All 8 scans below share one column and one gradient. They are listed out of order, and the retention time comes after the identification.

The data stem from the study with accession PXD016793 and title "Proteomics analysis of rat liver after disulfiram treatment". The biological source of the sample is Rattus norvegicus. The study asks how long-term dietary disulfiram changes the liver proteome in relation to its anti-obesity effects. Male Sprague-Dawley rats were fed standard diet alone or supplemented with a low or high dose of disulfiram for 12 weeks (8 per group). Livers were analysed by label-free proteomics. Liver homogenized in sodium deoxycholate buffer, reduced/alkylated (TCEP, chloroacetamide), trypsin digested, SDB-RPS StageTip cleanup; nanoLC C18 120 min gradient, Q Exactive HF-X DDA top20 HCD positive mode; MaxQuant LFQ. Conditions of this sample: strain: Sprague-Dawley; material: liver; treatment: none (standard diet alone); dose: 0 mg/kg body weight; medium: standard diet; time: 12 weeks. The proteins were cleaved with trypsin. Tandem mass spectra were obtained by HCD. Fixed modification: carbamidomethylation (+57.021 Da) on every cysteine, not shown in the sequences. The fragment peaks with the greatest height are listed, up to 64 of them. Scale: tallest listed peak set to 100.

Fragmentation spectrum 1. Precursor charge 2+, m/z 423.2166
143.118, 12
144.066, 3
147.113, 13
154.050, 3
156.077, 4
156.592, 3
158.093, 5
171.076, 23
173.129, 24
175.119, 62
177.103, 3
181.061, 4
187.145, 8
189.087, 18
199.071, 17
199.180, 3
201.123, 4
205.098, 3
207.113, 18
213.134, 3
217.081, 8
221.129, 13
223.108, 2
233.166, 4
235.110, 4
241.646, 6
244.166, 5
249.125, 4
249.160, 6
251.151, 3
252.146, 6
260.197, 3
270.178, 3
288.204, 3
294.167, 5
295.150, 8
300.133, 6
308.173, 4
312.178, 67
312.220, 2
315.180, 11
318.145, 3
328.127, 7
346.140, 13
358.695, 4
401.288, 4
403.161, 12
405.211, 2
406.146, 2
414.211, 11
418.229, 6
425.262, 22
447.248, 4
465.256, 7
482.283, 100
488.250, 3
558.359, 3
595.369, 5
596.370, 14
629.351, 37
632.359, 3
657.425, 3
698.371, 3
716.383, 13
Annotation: 175.119: y1, 312.178: y2, 425.262: y3, 482.283: y4, 241.646: y4++, 629.351: y5, 315.180: y5++, 716.383: y6, 358.695: y6++, 217.081: b2, 158.093: y1-NH3, 294.167: y2-H2O, 295.150: y2-NH3, 465.256: y4-NH3, 698.371: y6-H2O, 199.071: b2-H2O, 346.140: b3-H2O, 403.161: b4-H2O, 189.087: a2, 414.211: precursor-H2O++, 177.103: FG-CO internal, 205.098: FG internal, 207.113: SF-CO internal, 235.110: SF internal, 251.151: IH internal, 308.173: GIH internal, 405.211: SFGI internal
Peptide candidates:
* ESFGIHR (confidence 99%)
Elution time: 56.8 minutes

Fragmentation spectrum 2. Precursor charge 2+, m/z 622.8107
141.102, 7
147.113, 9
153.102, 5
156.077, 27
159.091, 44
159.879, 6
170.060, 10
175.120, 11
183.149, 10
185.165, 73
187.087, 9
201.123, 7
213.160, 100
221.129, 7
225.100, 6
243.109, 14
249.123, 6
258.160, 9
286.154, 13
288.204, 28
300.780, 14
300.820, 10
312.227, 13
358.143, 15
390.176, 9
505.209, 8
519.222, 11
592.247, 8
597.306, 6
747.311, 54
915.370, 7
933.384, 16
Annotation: 156.077: y1, 243.109: y2, 390.176: y3, 519.222: y4, 747.311: y6, 933.384: y7, 213.160: b2, 312.227: b3, 225.100: y2-H2O, 915.370: y7-H2O, 185.165: a2, 258.160: VW-CO internal, 286.154: VW internal, 358.143: PME internal, 505.209: PMEF internal, 592.247: PMEFS internal, 159.091: Imm-W
Peptide candidates:
* VLVWPMEFSH (confidence 99%)
Elution time: 132.1 minutes

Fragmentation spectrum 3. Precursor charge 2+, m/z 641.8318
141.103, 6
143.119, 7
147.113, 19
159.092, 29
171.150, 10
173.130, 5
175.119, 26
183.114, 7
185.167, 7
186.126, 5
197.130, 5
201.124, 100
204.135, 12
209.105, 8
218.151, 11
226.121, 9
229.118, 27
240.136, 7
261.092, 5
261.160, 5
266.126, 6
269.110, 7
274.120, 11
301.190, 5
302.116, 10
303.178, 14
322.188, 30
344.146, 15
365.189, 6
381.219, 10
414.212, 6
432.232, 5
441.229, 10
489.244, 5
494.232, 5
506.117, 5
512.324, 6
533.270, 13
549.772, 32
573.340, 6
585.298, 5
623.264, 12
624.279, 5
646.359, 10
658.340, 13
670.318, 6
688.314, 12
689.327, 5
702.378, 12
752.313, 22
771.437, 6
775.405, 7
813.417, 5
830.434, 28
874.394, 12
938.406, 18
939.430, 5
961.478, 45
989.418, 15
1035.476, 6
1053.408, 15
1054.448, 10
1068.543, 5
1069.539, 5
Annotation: 175.119: y1, 573.340: y5, 702.378: y6, 830.434: y7, 961.478: y8, 549.772: y9++, 322.188: b3, 813.417: y7-NH3
Peptide candidates:
* LAHMQEEGVIR (confidence 99%)
Elution time: 69.6 minutes

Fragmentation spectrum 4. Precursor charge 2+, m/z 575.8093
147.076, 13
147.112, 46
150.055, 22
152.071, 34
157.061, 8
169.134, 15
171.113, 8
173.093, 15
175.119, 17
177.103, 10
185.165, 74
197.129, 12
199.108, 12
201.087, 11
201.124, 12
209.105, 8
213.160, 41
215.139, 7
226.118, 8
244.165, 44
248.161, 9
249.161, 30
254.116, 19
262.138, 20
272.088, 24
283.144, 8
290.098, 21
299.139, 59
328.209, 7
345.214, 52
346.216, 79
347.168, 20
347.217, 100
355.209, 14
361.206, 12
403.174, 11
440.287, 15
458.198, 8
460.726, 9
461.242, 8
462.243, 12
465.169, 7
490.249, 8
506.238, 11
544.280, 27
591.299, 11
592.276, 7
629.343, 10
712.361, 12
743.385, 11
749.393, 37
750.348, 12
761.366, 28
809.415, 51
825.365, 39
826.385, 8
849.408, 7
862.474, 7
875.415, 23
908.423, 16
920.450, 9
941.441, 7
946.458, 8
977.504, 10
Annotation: 147.112: y1, 355.209: y3, 712.361: y6, 809.415: y7, 213.160: b2, 201.124: y2-NH3, 920.450: y8-H2O, 460.726: y8-H2O++, 185.165: a2, 592.276: PN[Deamidated]EIH internal
Peptide candidates:
* VIEPN[Deamidated]EIHAK (confidence 90%)
Elution time: 48.9 minutes

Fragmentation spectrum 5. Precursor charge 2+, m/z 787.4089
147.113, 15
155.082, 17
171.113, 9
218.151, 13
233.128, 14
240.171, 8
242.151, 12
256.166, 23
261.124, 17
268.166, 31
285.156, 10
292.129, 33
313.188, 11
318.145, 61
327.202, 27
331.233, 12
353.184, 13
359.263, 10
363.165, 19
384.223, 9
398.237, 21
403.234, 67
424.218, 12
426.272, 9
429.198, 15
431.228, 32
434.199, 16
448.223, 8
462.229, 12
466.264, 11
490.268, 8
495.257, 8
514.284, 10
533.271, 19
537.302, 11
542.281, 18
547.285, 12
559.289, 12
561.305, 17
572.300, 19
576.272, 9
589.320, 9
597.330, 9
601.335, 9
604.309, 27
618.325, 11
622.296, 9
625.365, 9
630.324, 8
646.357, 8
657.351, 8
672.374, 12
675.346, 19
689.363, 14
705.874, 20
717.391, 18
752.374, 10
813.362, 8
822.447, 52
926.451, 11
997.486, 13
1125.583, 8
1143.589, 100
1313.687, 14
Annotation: 147.113: y1, 218.151: y2, 331.233: y3, 597.330: y5, 822.447: y7, 1143.589: y10, 572.300: y10++, 1313.687: y12, 657.351: y12++, 705.874: y13++, 261.124: b2, 318.145: b3, 431.228: b4, 752.374: b7, 622.296: b11++, 1125.583: y10-H2O, 233.128: a2, 403.234: a4, 268.166: PGL internal
Peptide candidates:
* YPGLPSHPQHELAK (confidence 99%)
Elution time: 71.7 minutes

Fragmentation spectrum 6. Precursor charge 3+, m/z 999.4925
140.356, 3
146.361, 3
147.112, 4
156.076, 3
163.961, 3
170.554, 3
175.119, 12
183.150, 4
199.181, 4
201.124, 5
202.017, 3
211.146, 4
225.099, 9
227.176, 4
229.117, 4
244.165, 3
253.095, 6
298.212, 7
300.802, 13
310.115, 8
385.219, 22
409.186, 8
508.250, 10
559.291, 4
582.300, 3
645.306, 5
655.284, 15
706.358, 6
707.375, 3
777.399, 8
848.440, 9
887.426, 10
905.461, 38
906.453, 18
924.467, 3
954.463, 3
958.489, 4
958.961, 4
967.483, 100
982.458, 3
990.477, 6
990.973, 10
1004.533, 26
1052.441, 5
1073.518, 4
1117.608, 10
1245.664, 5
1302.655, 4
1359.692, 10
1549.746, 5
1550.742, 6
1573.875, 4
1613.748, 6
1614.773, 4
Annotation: 175.119: y1, 559.291: y6, 706.358: y7, 777.399: y8, 848.440: y9, 905.461: y10, 1004.533: y11, 1117.608: y12, 1245.664: y13, 1359.692: y14, 1573.875: y16, 253.095: b2, 310.115: b3, 409.186: b4, 508.250: b5, 655.284: b6, 1052.441: b10, 225.099: a2
Peptide candidates:
* N[Deamidated]HGVVM[Oxidation]PDANKENTLNQLVGAAFGAAGQR (confidence 98%)
Elution time: 126.3 minutes

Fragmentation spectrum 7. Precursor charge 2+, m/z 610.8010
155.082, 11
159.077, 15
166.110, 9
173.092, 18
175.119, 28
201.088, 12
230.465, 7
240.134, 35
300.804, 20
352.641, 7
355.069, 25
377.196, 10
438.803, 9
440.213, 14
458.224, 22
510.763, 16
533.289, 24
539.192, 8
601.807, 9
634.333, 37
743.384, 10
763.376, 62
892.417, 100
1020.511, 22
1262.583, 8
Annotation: 175.119: y1, 377.196: y3, 533.289: y5, 634.333: y6, 763.376: y7, 892.417: y8, 1020.511: y9, 510.763: y9++, 201.088: b2, 458.224: b4, 440.213: b4-H2O, 173.092: a2, 159.077: TG internal
Peptide candidates:
* AEKEETGVAMR (confidence 99%)
Elution time: 41.2 minutes

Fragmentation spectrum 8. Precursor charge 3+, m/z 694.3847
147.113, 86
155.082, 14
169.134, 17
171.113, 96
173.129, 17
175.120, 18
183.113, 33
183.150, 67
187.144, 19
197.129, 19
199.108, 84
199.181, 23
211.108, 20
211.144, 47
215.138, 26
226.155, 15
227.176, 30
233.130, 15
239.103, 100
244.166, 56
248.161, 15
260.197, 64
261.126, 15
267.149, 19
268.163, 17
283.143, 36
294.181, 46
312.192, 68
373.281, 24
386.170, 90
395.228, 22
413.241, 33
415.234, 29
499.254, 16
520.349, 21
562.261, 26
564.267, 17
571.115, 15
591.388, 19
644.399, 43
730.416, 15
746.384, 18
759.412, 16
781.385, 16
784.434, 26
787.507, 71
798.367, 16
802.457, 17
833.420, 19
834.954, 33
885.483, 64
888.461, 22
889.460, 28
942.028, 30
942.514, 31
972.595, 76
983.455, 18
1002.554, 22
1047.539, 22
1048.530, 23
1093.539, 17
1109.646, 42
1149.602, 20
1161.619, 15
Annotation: 147.113: y1, 260.197: y2, 373.281: y3, 187.144: y3++, 520.349: y4, 591.388: y5, 787.507: y7, 972.595: y9, 1109.646: y10, 784.434: y15++, 834.954: y16++, 885.483: y17++, 942.028: y18++, 199.108: b2, 312.192: b3, 413.241: b4, 294.181: b3-H2O, 395.228: b4-H2O, 171.113: a2, 169.134: PV-CO internal, 183.150: PL-CO internal, 197.129: PV internal, 199.181: LL-CO internal, 211.144: PL internal, 215.138: LT internal, 227.176: LL internal, 415.234: PVAF internal
Peptide candidates:
* TPLTTSSGNLHGQPVAFLLK (confidence 99%)
Elution time: 111.5 minutes